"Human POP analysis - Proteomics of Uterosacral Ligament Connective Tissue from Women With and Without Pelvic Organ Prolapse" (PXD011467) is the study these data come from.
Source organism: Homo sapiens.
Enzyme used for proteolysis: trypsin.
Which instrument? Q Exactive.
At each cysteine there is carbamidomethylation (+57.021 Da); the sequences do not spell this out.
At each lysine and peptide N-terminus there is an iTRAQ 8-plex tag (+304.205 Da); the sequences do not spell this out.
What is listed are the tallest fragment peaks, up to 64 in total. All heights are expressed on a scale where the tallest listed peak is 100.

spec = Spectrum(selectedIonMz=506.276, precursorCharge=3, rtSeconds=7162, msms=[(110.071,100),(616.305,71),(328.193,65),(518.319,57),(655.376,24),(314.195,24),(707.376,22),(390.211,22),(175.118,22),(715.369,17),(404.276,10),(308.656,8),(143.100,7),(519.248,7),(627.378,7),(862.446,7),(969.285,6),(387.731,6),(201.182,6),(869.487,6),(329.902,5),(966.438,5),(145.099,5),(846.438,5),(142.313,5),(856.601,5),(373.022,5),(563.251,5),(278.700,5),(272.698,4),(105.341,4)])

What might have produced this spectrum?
{"VNHFVPEAGSR": "99%"}

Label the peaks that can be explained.
110.071 H immonium | 175.118 y1 | 308.656 y6++ | 328.193 b3++ | 390.211 y4 | 404.276 b1 | 518.319 b2 | 519.248 y5 | 616.305 y6 | 627.378 a3 | 655.376 b3 | 715.369 y7 | 862.446 y8

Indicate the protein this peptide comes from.
Collagen alpha-3(VI) chain (COL6A3, P12111), residues 1728 to 1738.

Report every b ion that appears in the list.
b1, b2 and b3.